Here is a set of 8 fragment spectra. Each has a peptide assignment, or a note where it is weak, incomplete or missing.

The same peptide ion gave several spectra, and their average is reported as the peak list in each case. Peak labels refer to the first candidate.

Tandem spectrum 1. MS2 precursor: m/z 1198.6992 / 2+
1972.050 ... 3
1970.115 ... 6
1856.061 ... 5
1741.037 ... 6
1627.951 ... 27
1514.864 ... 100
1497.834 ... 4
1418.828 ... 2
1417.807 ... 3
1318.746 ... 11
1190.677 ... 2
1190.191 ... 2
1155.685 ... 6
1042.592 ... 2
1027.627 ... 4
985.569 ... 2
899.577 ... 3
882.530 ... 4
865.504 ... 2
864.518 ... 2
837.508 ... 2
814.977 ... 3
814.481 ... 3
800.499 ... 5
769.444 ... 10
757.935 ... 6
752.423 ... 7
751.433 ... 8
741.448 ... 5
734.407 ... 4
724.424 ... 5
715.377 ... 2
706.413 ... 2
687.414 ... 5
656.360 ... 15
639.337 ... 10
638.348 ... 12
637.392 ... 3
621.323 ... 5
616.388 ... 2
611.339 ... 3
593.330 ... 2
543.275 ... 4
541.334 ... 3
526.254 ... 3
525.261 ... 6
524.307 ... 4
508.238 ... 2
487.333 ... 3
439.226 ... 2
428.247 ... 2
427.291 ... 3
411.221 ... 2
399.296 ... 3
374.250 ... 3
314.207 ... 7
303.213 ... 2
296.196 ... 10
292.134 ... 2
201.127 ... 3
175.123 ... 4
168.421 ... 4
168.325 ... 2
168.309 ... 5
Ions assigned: 303.213 is y2 +KR | 374.250 is y3 +A | 487.333 is y4 +L | 687.414 is y6 +AE | 800.499 is y7 +L | 899.577 is y8 +V | 1027.627 is y9 +Q | 1155.685 is y10 +Q | 1318.746 is y11 +Y | 1417.807 is y12 +V | 1514.864 is y13 +P | 757.935 is y13++ | 1627.951 is y14 +L | 814.481 is y14++ | 1741.037 is y15 +I | 1856.061 is y16 +D | 1970.115 is y17 +N | 985.569 is y17++ | 314.207 is b3 +LSL | 427.291 is b4 +L | 541.334 is b5 +N | 656.360 is b6 +D | 769.444 is b7 +I | 882.530 is b8 +L | 1497.834 is b13 | 296.196 is b3-H2O | 524.307 is b5-NH3 | 638.348 is b6-H2O | 639.337 is b6-NH3 | 751.433 is b7-H2O | 752.423 is b7-NH3 | 864.518 is b8-H2O | 865.504 is b8-NH3 | 399.296 is a4 | 741.448 is a7 | 1190.191 is parent-NH3++ | 201.127 is int(SL) | 292.134 is int(YQ) | 428.247 is int(SLLN) | 715.377 is int(PVYQQV) | 814.977 is y14++ M+1 | 1190.677 is parent-NH3++ M+1 | 1418.828 is y12 M+1
Rank 1: LSLLNDILPVYQQVLAELAKR 99%
Backbone bonds with an ion: 16 of 20

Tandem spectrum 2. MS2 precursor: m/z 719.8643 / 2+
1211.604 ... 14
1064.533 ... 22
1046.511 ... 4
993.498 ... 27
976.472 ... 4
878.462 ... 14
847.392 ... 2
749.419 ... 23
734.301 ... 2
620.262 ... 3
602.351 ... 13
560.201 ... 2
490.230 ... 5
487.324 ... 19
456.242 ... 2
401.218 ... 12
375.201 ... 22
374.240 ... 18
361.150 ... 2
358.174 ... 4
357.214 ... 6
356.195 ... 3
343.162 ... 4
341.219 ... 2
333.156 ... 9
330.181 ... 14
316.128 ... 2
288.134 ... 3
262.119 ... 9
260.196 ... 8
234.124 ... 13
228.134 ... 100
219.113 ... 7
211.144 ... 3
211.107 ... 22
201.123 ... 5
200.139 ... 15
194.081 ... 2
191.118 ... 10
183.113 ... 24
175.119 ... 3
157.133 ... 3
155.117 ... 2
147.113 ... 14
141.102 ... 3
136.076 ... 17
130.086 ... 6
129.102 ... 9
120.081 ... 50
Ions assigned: 147.113 is y1 +K | 260.196 is y2 +I | 374.240 is y3 +N | 487.324 is y4 +L | 602.351 is y5 +D | 749.419 is y6 +F | 878.462 is y7 +E | 993.498 is y8 +N[+0.9840] | 1064.533 is y9 +A | 1211.604 is y10 +F | 228.134 is b2 +LN | 375.201 is b3 +F | 129.102 is y1-H2O | 130.086 is y1-NH3 | 357.214 is y3-NH3 | 1046.511 is y9-H2O | 211.107 is b2-NH3 | 358.174 is b3-NH3 | 200.139 is a2 | 191.118 is int(FA-CO) | 219.113 is int(FA) | 234.124 is int(NF-CO) | 262.119 is int(NF) | 333.156 is int(NFA) | 341.219 is int(LNI) | 343.162 is int(DLN) | 456.242 is int(DLNI) | 490.230 is int(FDLN) | 120.081 is immonium F
Rank 1: LNFAN[+0.9840]EFDLNIK 99%
Backbone bonds with an ion: 10 of 11

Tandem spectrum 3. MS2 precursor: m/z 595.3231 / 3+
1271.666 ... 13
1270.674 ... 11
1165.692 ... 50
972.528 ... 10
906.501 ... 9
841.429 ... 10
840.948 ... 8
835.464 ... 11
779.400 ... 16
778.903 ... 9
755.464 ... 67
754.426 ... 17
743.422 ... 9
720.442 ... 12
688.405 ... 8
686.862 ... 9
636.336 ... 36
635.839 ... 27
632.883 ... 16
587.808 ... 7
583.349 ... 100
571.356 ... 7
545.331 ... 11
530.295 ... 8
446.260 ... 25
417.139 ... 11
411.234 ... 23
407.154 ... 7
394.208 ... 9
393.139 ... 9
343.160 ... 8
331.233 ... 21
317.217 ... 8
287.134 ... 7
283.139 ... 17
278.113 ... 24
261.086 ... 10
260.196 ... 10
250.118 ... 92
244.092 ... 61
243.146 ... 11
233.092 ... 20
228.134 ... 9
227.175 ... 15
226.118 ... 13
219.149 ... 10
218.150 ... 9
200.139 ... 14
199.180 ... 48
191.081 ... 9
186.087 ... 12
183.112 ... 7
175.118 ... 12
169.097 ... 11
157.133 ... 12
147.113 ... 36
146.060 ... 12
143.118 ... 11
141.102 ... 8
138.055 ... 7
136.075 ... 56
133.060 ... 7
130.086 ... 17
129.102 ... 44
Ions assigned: 147.113 is y1 +K | 218.150 is y2 +A | 317.217 is y3 +V | 530.295 is y10++ | 587.808 is y11++ +N[+0.9840] | 1271.666 is y12 +P | 636.336 is y12++ | 686.862 is y13++ +T | 779.400 is y15++ +NA | 227.175 is b2 +LL | 129.102 is y1-H2O | 130.086 is y1-NH3 | 200.139 is y2-H2O | 199.180 is a2
Rank 1: LLNATPN[+0.9840]GVIRN[+0.9840]SDVAK 99%
Backbone bonds with an ion: 8 of 16

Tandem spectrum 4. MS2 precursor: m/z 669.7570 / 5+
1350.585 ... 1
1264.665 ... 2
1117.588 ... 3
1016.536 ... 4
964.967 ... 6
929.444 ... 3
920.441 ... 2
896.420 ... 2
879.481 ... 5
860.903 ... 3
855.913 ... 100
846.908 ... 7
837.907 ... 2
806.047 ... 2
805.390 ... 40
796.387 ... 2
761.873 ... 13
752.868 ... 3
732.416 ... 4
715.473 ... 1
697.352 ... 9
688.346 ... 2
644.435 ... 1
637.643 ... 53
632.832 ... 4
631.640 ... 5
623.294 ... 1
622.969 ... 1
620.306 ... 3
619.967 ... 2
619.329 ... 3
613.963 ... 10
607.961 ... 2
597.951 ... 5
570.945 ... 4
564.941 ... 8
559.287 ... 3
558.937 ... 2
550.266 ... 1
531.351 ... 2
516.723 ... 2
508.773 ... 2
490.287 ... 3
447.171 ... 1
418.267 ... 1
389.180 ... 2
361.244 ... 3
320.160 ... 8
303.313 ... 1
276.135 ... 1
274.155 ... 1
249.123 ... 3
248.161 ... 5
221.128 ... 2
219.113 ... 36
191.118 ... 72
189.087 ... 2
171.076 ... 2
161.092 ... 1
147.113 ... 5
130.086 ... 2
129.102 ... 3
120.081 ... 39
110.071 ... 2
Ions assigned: 147.113 is y1 +K | 418.267 is y4 +SAI | 531.351 is y5 +L | 644.435 is y6 +L | 715.473 is y7 +A | 276.135 is b2 +M[+15.9949]K | 129.102 is y1-H2O | 130.086 is y1-NH3 | 805.390 is b7-H2O | 110.071 is immonium H | 120.081 is immonium F
Rank 1: M[+15.9949]KTLGEFIVEKQHEFSHATGELTALLSAIK 90%
Backbone bonds with an ion: 6 of 29

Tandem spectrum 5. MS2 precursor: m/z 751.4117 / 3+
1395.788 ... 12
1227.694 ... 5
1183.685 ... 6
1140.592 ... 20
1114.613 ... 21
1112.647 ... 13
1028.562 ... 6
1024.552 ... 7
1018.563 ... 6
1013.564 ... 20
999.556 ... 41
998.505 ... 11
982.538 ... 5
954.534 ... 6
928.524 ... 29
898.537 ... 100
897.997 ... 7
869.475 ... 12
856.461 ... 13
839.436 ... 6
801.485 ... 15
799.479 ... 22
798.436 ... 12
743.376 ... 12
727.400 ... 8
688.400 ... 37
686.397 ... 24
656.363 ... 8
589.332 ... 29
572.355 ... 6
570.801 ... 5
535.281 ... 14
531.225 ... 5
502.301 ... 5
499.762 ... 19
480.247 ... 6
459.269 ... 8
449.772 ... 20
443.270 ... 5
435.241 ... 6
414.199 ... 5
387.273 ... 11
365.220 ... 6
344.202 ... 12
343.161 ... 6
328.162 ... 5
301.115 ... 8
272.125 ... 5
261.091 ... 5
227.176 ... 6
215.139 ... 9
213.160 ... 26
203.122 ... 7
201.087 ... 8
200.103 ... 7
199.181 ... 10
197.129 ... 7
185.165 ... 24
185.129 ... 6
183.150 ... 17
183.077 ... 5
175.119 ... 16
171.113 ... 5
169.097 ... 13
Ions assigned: 175.119 is y1 +R | 387.273 is y3 +VL | 502.301 is y4 +D | 589.332 is y5 +S | 688.400 is y6 +V | 801.485 is y7 +L | 898.537 is y8 +P | 449.772 is y8++ | 1013.564 is y9 +D | 1114.613 is y10 +T | 1227.694 is y11 +L | 1395.788 is y13 +PA | 213.160 is b2 +LV | 344.202 is b3 +M | 443.270 is b4 +V | 839.436 is b8-H2O | 185.165 is a2 | 169.097 is int(PA) | 171.113 is int(VA) | 185.129 is int(AL) | 197.129 is int(LT-H2O) | 215.139 is int(LT)
Rank 1: LVMVAN[+0.9840]DLPALTDPLVSDVLR 99%
Backbone bonds with an ion: 14 of 20

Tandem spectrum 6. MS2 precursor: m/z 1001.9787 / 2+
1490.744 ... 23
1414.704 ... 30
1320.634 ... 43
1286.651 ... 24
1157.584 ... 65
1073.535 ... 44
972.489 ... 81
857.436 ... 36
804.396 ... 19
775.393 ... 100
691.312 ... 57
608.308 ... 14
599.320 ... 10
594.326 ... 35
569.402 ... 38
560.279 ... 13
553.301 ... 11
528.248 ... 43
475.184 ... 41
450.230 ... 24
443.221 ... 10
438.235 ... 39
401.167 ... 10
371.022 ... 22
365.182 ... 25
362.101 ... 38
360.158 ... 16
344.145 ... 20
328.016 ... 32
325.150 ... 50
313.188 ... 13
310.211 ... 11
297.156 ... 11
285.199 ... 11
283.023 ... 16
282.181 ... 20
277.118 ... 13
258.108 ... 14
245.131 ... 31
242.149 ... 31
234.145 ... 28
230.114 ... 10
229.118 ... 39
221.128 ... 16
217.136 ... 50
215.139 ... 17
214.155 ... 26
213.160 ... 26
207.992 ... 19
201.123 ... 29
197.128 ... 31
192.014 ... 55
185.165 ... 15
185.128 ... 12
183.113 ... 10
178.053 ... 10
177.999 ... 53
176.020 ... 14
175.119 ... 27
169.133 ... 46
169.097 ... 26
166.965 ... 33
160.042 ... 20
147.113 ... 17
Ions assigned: 147.113 is y1 +K | 234.145 is y2 +S | 365.182 is y3 +M | 528.248 is y4 +Y | 691.312 is y5 +Y | 804.396 is y6 +I | 972.489 is y8 +PA | 1073.535 is y9 +T | 245.131 is b2 +LM | 360.158 is b3 +D | 475.184 is b4 +D | 217.136 is a2 | 242.149 is int(LGA) | 282.181 is int(PAI) | 344.145 is int(DDL) | 362.101 is int(MDD) | 401.167 is int(DDLG) | 608.308 is int(PAIYY)
Rank 1: LMDDLGAN[+0.9840]VTPAIYYMSK 99%
Backbone bonds with an ion: 11 of 17

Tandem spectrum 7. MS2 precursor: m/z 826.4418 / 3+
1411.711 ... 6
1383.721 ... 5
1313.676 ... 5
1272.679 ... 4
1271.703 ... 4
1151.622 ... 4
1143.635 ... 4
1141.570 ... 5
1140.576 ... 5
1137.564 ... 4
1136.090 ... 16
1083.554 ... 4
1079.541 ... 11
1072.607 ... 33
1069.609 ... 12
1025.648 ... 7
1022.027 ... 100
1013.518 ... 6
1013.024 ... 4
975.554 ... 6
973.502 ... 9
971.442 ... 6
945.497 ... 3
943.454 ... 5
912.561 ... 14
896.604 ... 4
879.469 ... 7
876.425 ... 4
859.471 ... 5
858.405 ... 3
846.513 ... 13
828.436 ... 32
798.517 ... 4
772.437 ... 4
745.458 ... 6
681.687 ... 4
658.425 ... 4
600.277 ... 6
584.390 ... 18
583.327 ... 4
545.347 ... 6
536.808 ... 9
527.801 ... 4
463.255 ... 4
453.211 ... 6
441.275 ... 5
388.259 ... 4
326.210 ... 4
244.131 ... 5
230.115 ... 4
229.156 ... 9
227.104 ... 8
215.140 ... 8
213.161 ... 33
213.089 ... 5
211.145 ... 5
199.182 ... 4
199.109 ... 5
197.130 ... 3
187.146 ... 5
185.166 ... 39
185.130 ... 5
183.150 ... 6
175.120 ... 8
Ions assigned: 175.120 is y1 +R | 545.347 is y5 | 658.425 is y6 +L | 745.458 is y7 +S | 846.513 is y8 +T | 975.554 is y9 +E | 1072.607 is y10 +P | 536.808 is y10++ | 1143.635 is y11 +A | 1271.703 is y13 +GA | 213.161 is b2 +LV | 441.275 is b4 +LD | 527.801 is y10-H2O++ | 859.471 is y17-H2O++ | 185.166 is a2
Rank 1: LVLDPGM[+15.9949]GFFLGAAPETSLSVLAR 90%
Backbone bonds with an ion: 11 of 23

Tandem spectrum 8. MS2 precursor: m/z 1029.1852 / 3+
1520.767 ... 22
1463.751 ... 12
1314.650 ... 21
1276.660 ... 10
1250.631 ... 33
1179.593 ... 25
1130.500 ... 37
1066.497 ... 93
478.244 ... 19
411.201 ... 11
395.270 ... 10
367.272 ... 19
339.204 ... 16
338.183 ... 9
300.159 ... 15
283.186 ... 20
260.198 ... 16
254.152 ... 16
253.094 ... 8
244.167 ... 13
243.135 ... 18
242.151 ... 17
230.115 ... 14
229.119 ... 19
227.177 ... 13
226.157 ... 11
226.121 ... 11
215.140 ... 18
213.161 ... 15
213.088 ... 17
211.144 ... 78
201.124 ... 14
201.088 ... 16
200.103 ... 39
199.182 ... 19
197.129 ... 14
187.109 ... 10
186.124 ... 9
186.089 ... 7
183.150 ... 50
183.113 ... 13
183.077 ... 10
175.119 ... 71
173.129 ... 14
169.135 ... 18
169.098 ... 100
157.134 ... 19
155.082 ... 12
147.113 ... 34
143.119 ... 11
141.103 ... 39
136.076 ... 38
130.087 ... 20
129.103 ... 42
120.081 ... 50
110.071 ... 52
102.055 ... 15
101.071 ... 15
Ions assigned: 175.119 is y1 +R | 338.183 is y2 +Y | 1130.500 is y9 | 211.144 is b2 +LP | 395.270 is b4 +AL | 478.244 is y4-CH4SO | 1250.631 is y11-CH4SO | 1463.751 is y13-CH4SO | 1520.767 is y14-CH4SO | 1066.497 is y19-H2O++ | 1179.593 is y21-H2O++ | 183.150 is a2 | 367.272 is a4 | 242.151 is int(ALG) | 300.159 is int(AID) | 339.204 is int(PALG) | 102.055 is immonium E | 110.071 is immonium H | 120.081 is immonium F | 136.076 is immonium Y
Rank 1: LPALGGSGGLIAIDHEGNVALPFNTEGM[+15.9949]YR 60%

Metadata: Source organism: Escherichia coli. Frag. method: HCD.